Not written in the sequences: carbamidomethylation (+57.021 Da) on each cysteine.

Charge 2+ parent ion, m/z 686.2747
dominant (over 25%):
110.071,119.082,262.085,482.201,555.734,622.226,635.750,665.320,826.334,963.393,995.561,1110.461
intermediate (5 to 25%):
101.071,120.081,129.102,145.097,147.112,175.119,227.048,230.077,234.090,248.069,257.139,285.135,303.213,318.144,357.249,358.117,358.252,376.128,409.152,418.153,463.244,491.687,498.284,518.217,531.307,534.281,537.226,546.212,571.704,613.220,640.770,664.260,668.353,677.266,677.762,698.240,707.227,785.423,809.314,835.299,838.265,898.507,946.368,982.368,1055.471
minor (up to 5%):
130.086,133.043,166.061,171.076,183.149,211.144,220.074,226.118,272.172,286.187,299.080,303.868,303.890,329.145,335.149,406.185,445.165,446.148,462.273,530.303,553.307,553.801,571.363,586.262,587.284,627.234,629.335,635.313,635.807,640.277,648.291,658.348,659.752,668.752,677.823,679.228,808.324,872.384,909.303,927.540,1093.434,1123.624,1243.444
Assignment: none found
Observed mass: 1370.535 Da

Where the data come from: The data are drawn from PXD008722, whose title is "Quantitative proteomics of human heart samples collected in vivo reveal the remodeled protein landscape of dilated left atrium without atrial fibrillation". The sample was sourced from Homo sapiens. The sample: material: right atrium biopsy; clinical group: mitral valve regurgitation; fraction: 9. Proteins were digested with trypsin. Spectra from Q Exactive, fragmentation method HCD.